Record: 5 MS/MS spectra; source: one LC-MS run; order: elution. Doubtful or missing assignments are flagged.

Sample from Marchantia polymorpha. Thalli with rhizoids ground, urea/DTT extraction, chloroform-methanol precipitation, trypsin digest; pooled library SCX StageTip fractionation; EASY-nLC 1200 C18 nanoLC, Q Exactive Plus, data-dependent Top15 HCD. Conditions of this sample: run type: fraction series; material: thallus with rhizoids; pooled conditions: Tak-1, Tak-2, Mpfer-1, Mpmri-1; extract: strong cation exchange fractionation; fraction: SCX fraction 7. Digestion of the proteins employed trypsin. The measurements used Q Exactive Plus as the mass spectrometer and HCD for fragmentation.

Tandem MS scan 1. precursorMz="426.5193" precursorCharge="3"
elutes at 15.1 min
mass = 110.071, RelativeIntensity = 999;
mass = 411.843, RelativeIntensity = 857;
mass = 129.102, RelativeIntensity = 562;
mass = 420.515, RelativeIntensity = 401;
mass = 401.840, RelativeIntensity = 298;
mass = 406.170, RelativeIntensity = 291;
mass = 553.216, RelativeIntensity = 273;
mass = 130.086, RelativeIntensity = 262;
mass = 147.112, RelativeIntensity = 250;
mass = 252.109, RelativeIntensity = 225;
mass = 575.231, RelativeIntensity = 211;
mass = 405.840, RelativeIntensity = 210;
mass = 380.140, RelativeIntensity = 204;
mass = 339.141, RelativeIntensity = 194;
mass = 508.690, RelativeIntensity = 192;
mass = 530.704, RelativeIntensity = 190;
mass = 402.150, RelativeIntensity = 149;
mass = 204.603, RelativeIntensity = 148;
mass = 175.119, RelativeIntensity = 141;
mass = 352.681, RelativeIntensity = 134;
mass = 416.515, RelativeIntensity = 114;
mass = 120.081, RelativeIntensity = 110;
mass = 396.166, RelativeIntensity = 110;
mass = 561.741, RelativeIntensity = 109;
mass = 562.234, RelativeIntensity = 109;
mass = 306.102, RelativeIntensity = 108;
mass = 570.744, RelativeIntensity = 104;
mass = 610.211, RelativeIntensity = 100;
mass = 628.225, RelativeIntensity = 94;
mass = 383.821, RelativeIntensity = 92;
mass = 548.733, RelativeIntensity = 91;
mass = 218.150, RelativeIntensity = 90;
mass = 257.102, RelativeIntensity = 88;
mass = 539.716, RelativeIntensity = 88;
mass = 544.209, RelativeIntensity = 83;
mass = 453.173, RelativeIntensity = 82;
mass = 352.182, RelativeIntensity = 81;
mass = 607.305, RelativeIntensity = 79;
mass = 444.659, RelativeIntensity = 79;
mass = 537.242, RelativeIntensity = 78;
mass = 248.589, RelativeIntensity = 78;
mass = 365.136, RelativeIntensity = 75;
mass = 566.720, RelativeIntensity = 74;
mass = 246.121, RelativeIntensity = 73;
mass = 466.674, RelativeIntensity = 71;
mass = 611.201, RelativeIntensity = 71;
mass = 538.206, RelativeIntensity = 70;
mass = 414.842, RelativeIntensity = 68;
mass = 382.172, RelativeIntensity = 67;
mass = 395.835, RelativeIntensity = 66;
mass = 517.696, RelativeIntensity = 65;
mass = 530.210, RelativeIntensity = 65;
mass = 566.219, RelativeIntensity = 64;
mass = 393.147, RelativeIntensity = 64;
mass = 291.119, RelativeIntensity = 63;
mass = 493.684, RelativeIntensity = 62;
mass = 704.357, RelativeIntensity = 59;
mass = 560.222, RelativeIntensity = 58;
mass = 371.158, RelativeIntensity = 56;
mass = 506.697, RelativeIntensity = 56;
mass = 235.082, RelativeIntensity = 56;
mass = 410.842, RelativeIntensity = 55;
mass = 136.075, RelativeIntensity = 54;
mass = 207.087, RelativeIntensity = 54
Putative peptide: HNSPTLDEQAK, carrying a calcium ion in place of two protons (+37.947 Da) at an undetermined site
Conf.: 0.90
Taxon: Marchantia polymorpha
Measured neutral mass: 1276.536 Da
Identified fragments:
mass = 110.071, RelativeIntensity = 999, label = immonium H;
mass = 411.843, RelativeIntensity = 857, label = unknown;
mass = 129.102, RelativeIntensity = 562, label = y(1)-H2O;
mass = 420.515, RelativeIntensity = 401, label = parent-H2O 3+;
mass = 401.840, RelativeIntensity = 298, label = unknown;
mass = 406.170, RelativeIntensity = 291, label = unknown;
mass = 553.216, RelativeIntensity = 273, label = unknown;
mass = 130.086, RelativeIntensity = 262, label = y(1)-NH3;
mass = 147.112, RelativeIntensity = 250, label = y(1);
mass = 252.109, RelativeIntensity = 225, label = b(2);
mass = 575.231, RelativeIntensity = 211, label = unknown;
mass = 405.840, RelativeIntensity = 210, label = unknown;
mass = 380.140, RelativeIntensity = 204, label = unknown;
mass = 339.141, RelativeIntensity = 194, label = b(3);
mass = 508.690, RelativeIntensity = 192, label = unknown;
mass = 530.704, RelativeIntensity = 190, label = b(9) 2+;
mass = 402.150, RelativeIntensity = 149, label = unknown;
mass = 204.603, RelativeIntensity = 148, label = unknown;
mass = 175.119, RelativeIntensity = 141, label = unknown;
mass = 352.681, RelativeIntensity = 134, label = unknown;
mass = 416.515, RelativeIntensity = 114, label = unknown;
mass = 120.081, RelativeIntensity = 110, label = unknown;
mass = 396.166, RelativeIntensity = 110, label = unknown;
mass = 561.741, RelativeIntensity = 109, label = y(10)-H2O 2+;
mass = 562.234, RelativeIntensity = 109, label = y(10)-NH3 2+;
mass = 306.102, RelativeIntensity = 108, label = y(5)-NH3 2+;
mass = 570.744, RelativeIntensity = 104, label = y(10) 2+;
mass = 610.211, RelativeIntensity = 100, label = y(5)-H2O;
mass = 628.225, RelativeIntensity = 94, label = y(5);
mass = 383.821, RelativeIntensity = 92, label = unknown;
mass = 548.733, RelativeIntensity = 91, label = unknown;
mass = 218.150, RelativeIntensity = 90, label = y(2);
mass = 257.102, RelativeIntensity = 88, label = y(4) 2+;
mass = 539.716, RelativeIntensity = 88, label = unknown;
mass = 544.209, RelativeIntensity = 83, label = unknown;
mass = 453.173, RelativeIntensity = 82, label = unknown;
mass = 352.182, RelativeIntensity = 81, label = unknown;
mass = 607.305, RelativeIntensity = 79, label = unknown;
mass = 444.659, RelativeIntensity = 79, label = unknown;
mass = 537.242, RelativeIntensity = 78, label = b(5);
mass = 248.589, RelativeIntensity = 78, label = y(4)-NH3 2+;
mass = 365.136, RelativeIntensity = 75, label = unknown;
mass = 566.720, RelativeIntensity = 74, label = b(10) 2+ isotope;
mass = 246.121, RelativeIntensity = 73, label = unknown;
mass = 466.674, RelativeIntensity = 71, label = b(8) 2+;
mass = 611.201, RelativeIntensity = 71, label = y(5)-NH3;
mass = 538.206, RelativeIntensity = 70, label = unknown;
mass = 414.842, RelativeIntensity = 68, label = unknown;
mass = 382.172, RelativeIntensity = 67, label = unknown;
mass = 395.835, RelativeIntensity = 66, label = unknown;
mass = 517.696, RelativeIntensity = 65, label = unknown;
mass = 530.210, RelativeIntensity = 65, label = unknown;
mass = 566.219, RelativeIntensity = 64, label = b(10) 2+;
mass = 393.147, RelativeIntensity = 64, label = unknown;
mass = 291.119, RelativeIntensity = 63, label = unknown;
mass = 493.684, RelativeIntensity = 62, label = unknown;
mass = 704.357, RelativeIntensity = 59, label = unknown;
mass = 560.222, RelativeIntensity = 58, label = unknown;
mass = 371.158, RelativeIntensity = 56, label = y(6) 2+;
mass = 506.697, RelativeIntensity = 56, label = unknown;
mass = 235.082, RelativeIntensity = 56, label = b(2)-NH3;
mass = 410.842, RelativeIntensity = 55, label = unknown;
mass = 136.075, RelativeIntensity = 54, label = unknown;
mass = 207.087, RelativeIntensity = 54, label = unknown

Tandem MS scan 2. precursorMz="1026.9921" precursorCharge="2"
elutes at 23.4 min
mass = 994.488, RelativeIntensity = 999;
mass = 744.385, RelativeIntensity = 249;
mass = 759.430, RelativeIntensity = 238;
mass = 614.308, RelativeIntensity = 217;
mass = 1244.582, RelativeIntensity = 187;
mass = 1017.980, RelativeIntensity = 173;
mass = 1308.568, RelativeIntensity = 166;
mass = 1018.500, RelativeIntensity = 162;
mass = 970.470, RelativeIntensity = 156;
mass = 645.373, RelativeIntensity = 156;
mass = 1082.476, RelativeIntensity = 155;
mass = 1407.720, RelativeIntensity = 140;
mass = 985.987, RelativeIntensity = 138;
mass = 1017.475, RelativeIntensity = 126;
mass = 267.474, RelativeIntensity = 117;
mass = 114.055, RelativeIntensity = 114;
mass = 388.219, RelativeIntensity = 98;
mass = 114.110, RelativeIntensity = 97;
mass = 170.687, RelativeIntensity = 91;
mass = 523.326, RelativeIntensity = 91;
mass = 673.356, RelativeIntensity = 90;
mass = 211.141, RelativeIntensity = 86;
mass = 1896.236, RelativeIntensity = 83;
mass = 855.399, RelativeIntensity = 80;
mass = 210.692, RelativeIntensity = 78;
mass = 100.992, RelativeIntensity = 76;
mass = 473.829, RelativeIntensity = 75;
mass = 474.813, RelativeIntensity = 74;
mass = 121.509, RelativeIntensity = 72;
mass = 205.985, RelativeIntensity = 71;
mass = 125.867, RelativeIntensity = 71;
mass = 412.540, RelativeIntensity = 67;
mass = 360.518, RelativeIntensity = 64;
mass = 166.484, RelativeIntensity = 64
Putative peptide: KVDTAGTAPEPSHM(ox)PESGPK at M+1
Conf.: 0.85
Monoisotopic mass: 2050.9630 Da
Bonds covered: 6 of 19
Measured neutral mass: 2051.970 Da (M+1 peak)
Identified fragments:
mass = 994.488, RelativeIntensity = 999, label = parent-CH4SO 2+;
mass = 744.385, RelativeIntensity = 249, label = b(8);
mass = 759.430, RelativeIntensity = 238, label = unknown;
mass = 614.308, RelativeIntensity = 217, label = y(6);
mass = 1244.582, RelativeIntensity = 187, label = y(12)-CH4SO;
mass = 1017.980, RelativeIntensity = 173, label = parent-NH3 2+;
mass = 1308.568, RelativeIntensity = 166, label = y(12);
mass = 1018.500, RelativeIntensity = 162, label = unknown;
mass = 970.470, RelativeIntensity = 156, label = b(10);
mass = 645.373, RelativeIntensity = 156, label = unknown;
mass = 1082.476, RelativeIntensity = 155, label = y(10);
mass = 1407.720, RelativeIntensity = 140, label = unknown;
mass = 985.987, RelativeIntensity = 138, label = unknown;
mass = 1017.475, RelativeIntensity = 126, label = parent-H2O 2+;
mass = 267.474, RelativeIntensity = 117, label = unknown;
mass = 114.055, RelativeIntensity = 114, label = unknown;
mass = 388.219, RelativeIntensity = 98, label = y(4);
mass = 114.110, RelativeIntensity = 97, label = unknown;
mass = 170.687, RelativeIntensity = 91, label = unknown;
mass = 523.326, RelativeIntensity = 91, label = unknown;
mass = 673.356, RelativeIntensity = 90, label = b(7);
mass = 211.141, RelativeIntensity = 86, label = b(2)-NH3;
mass = 1896.236, RelativeIntensity = 83, label = unknown;
mass = 855.399, RelativeIntensity = 80, label = y(17) 2+;
mass = 210.692, RelativeIntensity = 78, label = unknown;
mass = 100.992, RelativeIntensity = 76, label = unknown;
mass = 473.829, RelativeIntensity = 75, label = unknown;
mass = 474.813, RelativeIntensity = 74, label = unknown;
mass = 121.509, RelativeIntensity = 72, label = unknown;
mass = 205.985, RelativeIntensity = 71, label = unknown;
mass = 125.867, RelativeIntensity = 71, label = unknown;
mass = 412.540, RelativeIntensity = 67, label = unknown;
mass = 360.518, RelativeIntensity = 64, label = unknown;
mass = 166.484, RelativeIntensity = 64, label = unknown

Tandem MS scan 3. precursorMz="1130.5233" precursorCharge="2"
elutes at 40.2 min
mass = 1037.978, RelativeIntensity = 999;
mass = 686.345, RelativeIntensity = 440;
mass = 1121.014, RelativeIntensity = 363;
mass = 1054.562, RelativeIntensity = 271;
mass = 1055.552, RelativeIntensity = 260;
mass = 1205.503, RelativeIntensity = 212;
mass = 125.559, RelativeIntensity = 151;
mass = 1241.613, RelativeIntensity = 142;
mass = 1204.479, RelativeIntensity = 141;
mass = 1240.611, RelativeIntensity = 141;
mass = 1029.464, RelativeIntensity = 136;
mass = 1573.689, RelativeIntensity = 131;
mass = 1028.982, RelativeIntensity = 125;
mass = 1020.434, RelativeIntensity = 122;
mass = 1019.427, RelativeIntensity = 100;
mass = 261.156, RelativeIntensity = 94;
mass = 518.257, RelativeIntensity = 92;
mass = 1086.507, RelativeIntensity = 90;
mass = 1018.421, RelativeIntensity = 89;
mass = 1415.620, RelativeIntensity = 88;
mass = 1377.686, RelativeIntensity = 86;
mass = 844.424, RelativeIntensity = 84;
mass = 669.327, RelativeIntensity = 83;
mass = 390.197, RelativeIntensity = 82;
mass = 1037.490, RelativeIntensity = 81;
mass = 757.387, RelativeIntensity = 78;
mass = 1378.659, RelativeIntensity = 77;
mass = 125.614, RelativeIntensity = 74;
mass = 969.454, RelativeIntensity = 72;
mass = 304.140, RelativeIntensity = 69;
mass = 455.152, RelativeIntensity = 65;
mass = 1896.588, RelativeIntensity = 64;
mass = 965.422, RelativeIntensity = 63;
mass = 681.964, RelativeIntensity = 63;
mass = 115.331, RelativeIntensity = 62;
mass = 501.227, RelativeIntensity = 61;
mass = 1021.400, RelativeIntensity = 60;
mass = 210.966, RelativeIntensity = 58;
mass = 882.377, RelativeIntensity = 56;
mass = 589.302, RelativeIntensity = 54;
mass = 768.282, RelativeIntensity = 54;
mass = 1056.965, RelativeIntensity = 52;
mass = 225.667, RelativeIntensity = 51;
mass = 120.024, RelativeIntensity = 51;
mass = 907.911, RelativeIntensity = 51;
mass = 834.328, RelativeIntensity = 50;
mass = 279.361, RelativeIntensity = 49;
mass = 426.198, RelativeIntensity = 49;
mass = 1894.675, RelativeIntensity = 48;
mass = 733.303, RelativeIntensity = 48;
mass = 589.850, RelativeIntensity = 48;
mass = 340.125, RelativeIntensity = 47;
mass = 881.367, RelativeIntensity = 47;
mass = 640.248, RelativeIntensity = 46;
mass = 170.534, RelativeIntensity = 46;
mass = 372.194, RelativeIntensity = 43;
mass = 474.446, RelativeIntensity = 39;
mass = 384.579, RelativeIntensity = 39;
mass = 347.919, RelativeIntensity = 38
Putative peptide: SPHSDDELHGEPLSAPAQENK at M+2
Conf.: 0.99
Monoisotopic mass: 2257.0247 Da
Bonds covered: 12 of 20
Measured neutral mass: 2259.032 Da (M+2 peak)
Identified fragments:
mass = 1037.978, RelativeIntensity = 999, label = unknown;
mass = 686.345, RelativeIntensity = 440, label = y(6);
mass = 1121.014, RelativeIntensity = 363, label = parent-NH3 2+;
mass = 1054.562, RelativeIntensity = 271, label = y(10);
mass = 1055.552, RelativeIntensity = 260, label = unknown;
mass = 1205.503, RelativeIntensity = 212, label = unknown;
mass = 125.559, RelativeIntensity = 151, label = unknown;
mass = 1241.613, RelativeIntensity = 142, label = y(12) isotope;
mass = 1204.479, RelativeIntensity = 141, label = b(11);
mass = 1240.611, RelativeIntensity = 141, label = y(12);
mass = 1029.464, RelativeIntensity = 136, label = unknown;
mass = 1573.689, RelativeIntensity = 131, label = unknown;
mass = 1028.982, RelativeIntensity = 125, label = y(19)-NH3 2+;
mass = 1020.434, RelativeIntensity = 122, label = b(9) 2nd isotope;
mass = 1019.427, RelativeIntensity = 100, label = b(9) isotope;
mass = 261.156, RelativeIntensity = 94, label = y(2);
mass = 518.257, RelativeIntensity = 92, label = y(4);
mass = 1086.507, RelativeIntensity = 90, label = unknown;
mass = 1018.421, RelativeIntensity = 89, label = b(9);
mass = 1415.620, RelativeIntensity = 88, label = unknown;
mass = 1377.686, RelativeIntensity = 86, label = y(13);
mass = 844.424, RelativeIntensity = 84, label = y(8);
mass = 669.327, RelativeIntensity = 83, label = y(6)-NH3;
mass = 390.197, RelativeIntensity = 82, label = y(3);
mass = 1037.490, RelativeIntensity = 81, label = y(19) 2+;
mass = 757.387, RelativeIntensity = 78, label = y(7);
mass = 1378.659, RelativeIntensity = 77, label = unknown;
mass = 125.614, RelativeIntensity = 74, label = unknown;
mass = 969.454, RelativeIntensity = 72, label = unknown;
mass = 304.140, RelativeIntensity = 69, label = b(3)-H2O;
mass = 455.152, RelativeIntensity = 65, label = int(HSDD);
mass = 1896.588, RelativeIntensity = 64, label = unknown;
mass = 965.422, RelativeIntensity = 63, label = unknown;
mass = 681.964, RelativeIntensity = 63, label = unknown;
mass = 115.331, RelativeIntensity = 62, label = unknown;
mass = 501.227, RelativeIntensity = 61, label = y(4)-NH3;
mass = 1021.400, RelativeIntensity = 60, label = unknown;
mass = 210.966, RelativeIntensity = 58, label = unknown;
mass = 882.377, RelativeIntensity = 56, label = b(8) isotope;
mass = 589.302, RelativeIntensity = 54, label = y(5);
mass = 768.282, RelativeIntensity = 54, label = b(7);
mass = 1056.965, RelativeIntensity = 52, label = unknown;
mass = 225.667, RelativeIntensity = 51, label = unknown;
mass = 120.024, RelativeIntensity = 51, label = unknown;
mass = 907.911, RelativeIntensity = 51, label = unknown;
mass = 834.328, RelativeIntensity = 50, label = unknown;
mass = 279.361, RelativeIntensity = 49, label = unknown;
mass = 426.198, RelativeIntensity = 49, label = int(PAQE);
mass = 1894.675, RelativeIntensity = 48, label = unknown;
mass = 733.303, RelativeIntensity = 48, label = unknown;
mass = 589.850, RelativeIntensity = 48, label = unknown;
mass = 340.125, RelativeIntensity = 47, label = int(HSD);
mass = 881.367, RelativeIntensity = 47, label = b(8);
mass = 640.248, RelativeIntensity = 46, label = unknown;
mass = 170.534, RelativeIntensity = 46, label = unknown;
mass = 372.194, RelativeIntensity = 43, label = y(3)-H2O;
mass = 474.446, RelativeIntensity = 39, label = unknown;
mass = 384.579, RelativeIntensity = 39, label = unknown;
mass = 347.919, RelativeIntensity = 38, label = unknown

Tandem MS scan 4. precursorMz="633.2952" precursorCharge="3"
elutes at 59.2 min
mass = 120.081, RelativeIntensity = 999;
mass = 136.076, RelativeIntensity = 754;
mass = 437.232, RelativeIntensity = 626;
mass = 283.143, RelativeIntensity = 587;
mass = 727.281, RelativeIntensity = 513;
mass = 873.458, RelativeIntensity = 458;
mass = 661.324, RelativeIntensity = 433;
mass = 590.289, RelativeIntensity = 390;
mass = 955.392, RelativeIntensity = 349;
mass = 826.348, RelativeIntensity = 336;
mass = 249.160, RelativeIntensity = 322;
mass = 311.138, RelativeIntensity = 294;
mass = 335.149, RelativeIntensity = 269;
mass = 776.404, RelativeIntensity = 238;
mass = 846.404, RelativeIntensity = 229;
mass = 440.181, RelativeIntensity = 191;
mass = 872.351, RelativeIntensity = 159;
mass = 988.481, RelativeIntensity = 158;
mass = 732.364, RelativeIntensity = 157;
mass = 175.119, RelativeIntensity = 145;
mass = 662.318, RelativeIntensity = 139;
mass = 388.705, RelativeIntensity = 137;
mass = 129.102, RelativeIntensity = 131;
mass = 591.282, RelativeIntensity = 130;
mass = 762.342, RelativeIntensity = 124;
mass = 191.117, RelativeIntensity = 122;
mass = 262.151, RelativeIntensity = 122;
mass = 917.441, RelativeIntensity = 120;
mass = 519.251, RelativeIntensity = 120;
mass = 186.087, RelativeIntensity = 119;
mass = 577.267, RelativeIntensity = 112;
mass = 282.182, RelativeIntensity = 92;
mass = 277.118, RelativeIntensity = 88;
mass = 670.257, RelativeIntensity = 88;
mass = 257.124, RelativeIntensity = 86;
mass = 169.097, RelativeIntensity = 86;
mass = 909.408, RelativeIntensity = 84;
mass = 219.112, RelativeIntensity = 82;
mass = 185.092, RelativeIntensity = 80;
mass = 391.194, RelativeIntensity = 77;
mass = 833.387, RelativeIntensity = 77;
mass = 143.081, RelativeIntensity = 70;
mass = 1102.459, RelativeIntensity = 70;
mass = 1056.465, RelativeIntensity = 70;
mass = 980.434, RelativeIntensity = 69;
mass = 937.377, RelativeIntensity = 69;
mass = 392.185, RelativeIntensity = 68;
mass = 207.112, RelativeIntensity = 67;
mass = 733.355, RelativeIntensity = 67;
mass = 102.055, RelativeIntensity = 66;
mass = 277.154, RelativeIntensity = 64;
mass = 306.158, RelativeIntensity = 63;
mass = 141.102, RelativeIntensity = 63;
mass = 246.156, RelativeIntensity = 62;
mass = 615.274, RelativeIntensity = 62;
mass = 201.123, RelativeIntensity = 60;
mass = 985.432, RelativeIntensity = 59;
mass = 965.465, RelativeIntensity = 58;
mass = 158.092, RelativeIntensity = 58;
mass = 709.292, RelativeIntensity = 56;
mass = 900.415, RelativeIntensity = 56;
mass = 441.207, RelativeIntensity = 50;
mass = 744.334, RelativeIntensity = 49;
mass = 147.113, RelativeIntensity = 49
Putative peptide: GNKDEAFFAANAAAQESR at M+1
Conf.: 0.90
Monoisotopic mass: 1895.8762 Da
Bonds covered: 12 of 17
Measured neutral mass: 1896.864 Da (M+1 peak)
Identified fragments:
mass = 120.081, RelativeIntensity = 999, label = immonium F;
mass = 136.076, RelativeIntensity = 754, label = unknown;
mass = 437.232, RelativeIntensity = 626, label = unknown;
mass = 283.143, RelativeIntensity = 587, label = b(3)-NH3;
mass = 727.281, RelativeIntensity = 513, label = unknown;
mass = 873.458, RelativeIntensity = 458, label = unknown;
mass = 661.324, RelativeIntensity = 433, label = y(6);
mass = 590.289, RelativeIntensity = 390, label = y(5);
mass = 955.392, RelativeIntensity = 349, label = unknown;
mass = 826.348, RelativeIntensity = 336, label = unknown;
mass = 249.160, RelativeIntensity = 322, label = unknown;
mass = 311.138, RelativeIntensity = 294, label = unknown;
mass = 335.149, RelativeIntensity = 269, label = unknown;
mass = 776.404, RelativeIntensity = 238, label = unknown;
mass = 846.404, RelativeIntensity = 229, label = y(8);
mass = 440.181, RelativeIntensity = 191, label = unknown;
mass = 872.351, RelativeIntensity = 159, label = unknown;
mass = 988.481, RelativeIntensity = 158, label = y(10);
mass = 732.364, RelativeIntensity = 157, label = y(7);
mass = 175.119, RelativeIntensity = 145, label = y(1);
mass = 662.318, RelativeIntensity = 139, label = unknown;
mass = 388.705, RelativeIntensity = 137, label = unknown;
mass = 129.102, RelativeIntensity = 131, label = unknown;
mass = 591.282, RelativeIntensity = 130, label = unknown;
mass = 762.342, RelativeIntensity = 124, label = b(7);
mass = 191.117, RelativeIntensity = 122, label = unknown;
mass = 262.151, RelativeIntensity = 122, label = y(2);
mass = 917.441, RelativeIntensity = 120, label = y(9);
mass = 519.251, RelativeIntensity = 120, label = y(4);
mass = 186.087, RelativeIntensity = 119, label = unknown;
mass = 577.267, RelativeIntensity = 112, label = unknown;
mass = 282.182, RelativeIntensity = 92, label = unknown;
mass = 277.118, RelativeIntensity = 88, label = unknown;
mass = 670.257, RelativeIntensity = 88, label = unknown;
mass = 257.124, RelativeIntensity = 86, label = int(AAN);
mass = 169.097, RelativeIntensity = 86, label = unknown;
mass = 909.408, RelativeIntensity = 84, label = b(8);
mass = 219.112, RelativeIntensity = 82, label = unknown;
mass = 185.092, RelativeIntensity = 80, label = unknown;
mass = 391.194, RelativeIntensity = 77, label = y(3);
mass = 833.387, RelativeIntensity = 77, label = unknown;
mass = 143.081, RelativeIntensity = 70, label = unknown;
mass = 1102.459, RelativeIntensity = 70, label = unknown;
mass = 1056.465, RelativeIntensity = 70, label = unknown;
mass = 980.434, RelativeIntensity = 69, label = unknown;
mass = 937.377, RelativeIntensity = 69, label = unknown;
mass = 392.185, RelativeIntensity = 68, label = unknown;
mass = 207.112, RelativeIntensity = 67, label = unknown;
mass = 733.355, RelativeIntensity = 67, label = unknown;
mass = 102.055, RelativeIntensity = 66, label = immonium E;
mass = 277.154, RelativeIntensity = 64, label = unknown;
mass = 306.158, RelativeIntensity = 63, label = unknown;
mass = 141.102, RelativeIntensity = 63, label = unknown;
mass = 246.156, RelativeIntensity = 62, label = unknown;
mass = 615.274, RelativeIntensity = 62, label = b(6);
mass = 201.123, RelativeIntensity = 60, label = unknown;
mass = 985.432, RelativeIntensity = 59, label = unknown;
mass = 965.465, RelativeIntensity = 58, label = unknown;
mass = 158.092, RelativeIntensity = 58, label = y(1)-NH3;
mass = 709.292, RelativeIntensity = 56, label = unknown;
mass = 900.415, RelativeIntensity = 56, label = y(9)-NH3;
mass = 441.207, RelativeIntensity = 50, label = unknown;
mass = 744.334, RelativeIntensity = 49, label = b(7)-H2O;
mass = 147.113, RelativeIntensity = 49, label = unknown

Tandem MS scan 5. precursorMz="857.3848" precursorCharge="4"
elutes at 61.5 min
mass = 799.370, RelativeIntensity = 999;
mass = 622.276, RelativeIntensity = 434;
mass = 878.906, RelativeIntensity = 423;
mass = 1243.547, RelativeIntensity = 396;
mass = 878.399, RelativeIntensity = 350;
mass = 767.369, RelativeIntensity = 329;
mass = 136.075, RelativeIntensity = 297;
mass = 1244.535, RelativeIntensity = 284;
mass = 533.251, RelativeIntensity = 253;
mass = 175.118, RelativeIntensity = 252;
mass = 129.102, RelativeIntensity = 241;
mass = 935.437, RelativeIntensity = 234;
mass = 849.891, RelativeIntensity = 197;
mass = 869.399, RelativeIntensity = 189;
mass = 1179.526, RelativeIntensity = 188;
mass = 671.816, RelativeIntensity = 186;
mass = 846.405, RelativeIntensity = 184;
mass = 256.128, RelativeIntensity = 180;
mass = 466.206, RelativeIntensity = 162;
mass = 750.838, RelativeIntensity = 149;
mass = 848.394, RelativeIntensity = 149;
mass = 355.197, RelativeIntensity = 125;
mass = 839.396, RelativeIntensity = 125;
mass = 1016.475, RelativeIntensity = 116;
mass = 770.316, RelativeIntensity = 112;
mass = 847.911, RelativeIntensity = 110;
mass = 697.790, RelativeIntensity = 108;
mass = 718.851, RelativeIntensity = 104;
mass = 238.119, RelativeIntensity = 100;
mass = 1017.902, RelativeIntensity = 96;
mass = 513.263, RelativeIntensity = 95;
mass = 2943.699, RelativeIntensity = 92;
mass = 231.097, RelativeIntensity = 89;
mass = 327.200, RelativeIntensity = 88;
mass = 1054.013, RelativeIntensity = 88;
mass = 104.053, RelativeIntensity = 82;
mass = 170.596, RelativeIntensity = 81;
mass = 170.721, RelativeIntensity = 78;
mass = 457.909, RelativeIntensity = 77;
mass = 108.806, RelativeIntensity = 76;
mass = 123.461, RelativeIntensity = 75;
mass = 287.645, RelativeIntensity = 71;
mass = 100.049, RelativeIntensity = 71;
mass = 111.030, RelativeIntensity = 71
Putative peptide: MKQDTEMGEATN(deam)GYIGTPGTVPVSHAGNDSGM(ox)R at M+1
Conf.: 0.70
Other possibilities: MKQDTEMGEATNGYIGTPGTVPVSHAGNDSGM(ox)R at M+2 (confidence 0.15)
Taxon: Marchantia polymorpha
Measured neutral mass: 3425.510 Da (M+1 peak)
Identified fragments for the leading candidate:
mass = 799.370, RelativeIntensity = 999, label = y(16) 2+;
mass = 622.276, RelativeIntensity = 434, label = y(12) 2+;
mass = 878.906, RelativeIntensity = 423, label = y(18) 2+ isotope;
mass = 1243.547, RelativeIntensity = 396, label = y(12);
mass = 878.399, RelativeIntensity = 350, label = y(18) 2+;
mass = 767.369, RelativeIntensity = 329, label = y(16)-CH4SO 2+;
mass = 136.075, RelativeIntensity = 297, label = immonium Y;
mass = 1244.535, RelativeIntensity = 284, label = y(25)-NH3 2+;
mass = 533.251, RelativeIntensity = 253, label = y(16) 3+;
mass = 175.118, RelativeIntensity = 252, label = y(1);
mass = 129.102, RelativeIntensity = 241, label = unknown;
mass = 935.437, RelativeIntensity = 234, label = unknown;
mass = 849.891, RelativeIntensity = 197, label = y(17) 2+;
mass = 869.399, RelativeIntensity = 189, label = y(18)-H2O 2+;
mass = 1179.526, RelativeIntensity = 188, label = y(24)-H2O 2+;
mass = 671.816, RelativeIntensity = 186, label = y(13) 2+;
mass = 846.405, RelativeIntensity = 184, label = y(18)-CH4SO 2+;
mass = 256.128, RelativeIntensity = 180, label = int(GTP);
mass = 466.206, RelativeIntensity = 162, label = y(4);
mass = 750.838, RelativeIntensity = 149, label = y(15) 2+;
mass = 848.394, RelativeIntensity = 149, label = unknown;
mass = 355.197, RelativeIntensity = 125, label = int(PGTV);
mass = 839.396, RelativeIntensity = 125, label = unknown;
mass = 1016.475, RelativeIntensity = 116, label = y(20) 2+;
mass = 770.316, RelativeIntensity = 112, label = b(14)-H2O 2+;
mass = 847.911, RelativeIntensity = 110, label = unknown;
mass = 697.790, RelativeIntensity = 108, label = b(13) 2+;
mass = 718.851, RelativeIntensity = 104, label = unknown;
mass = 238.119, RelativeIntensity = 100, label = int(GTP-H2O);
mass = 1017.902, RelativeIntensity = 96, label = unknown;
mass = 513.263, RelativeIntensity = 95, label = unknown;
mass = 2943.699, RelativeIntensity = 92, label = unknown;
mass = 231.097, RelativeIntensity = 89, label = int(TE);
mass = 327.200, RelativeIntensity = 88, label = unknown;
mass = 1054.013, RelativeIntensity = 88, label = unknown;
mass = 104.053, RelativeIntensity = 82, label = immonium M;
mass = 170.596, RelativeIntensity = 81, label = unknown;
mass = 170.721, RelativeIntensity = 78, label = unknown;
mass = 457.909, RelativeIntensity = 77, label = unknown;
mass = 108.806, RelativeIntensity = 76, label = unknown;
mass = 123.461, RelativeIntensity = 75, label = unknown;
mass = 287.645, RelativeIntensity = 71, label = unknown;
mass = 100.049, RelativeIntensity = 71, label = unknown;
mass = 111.030, RelativeIntensity = 71, label = unknown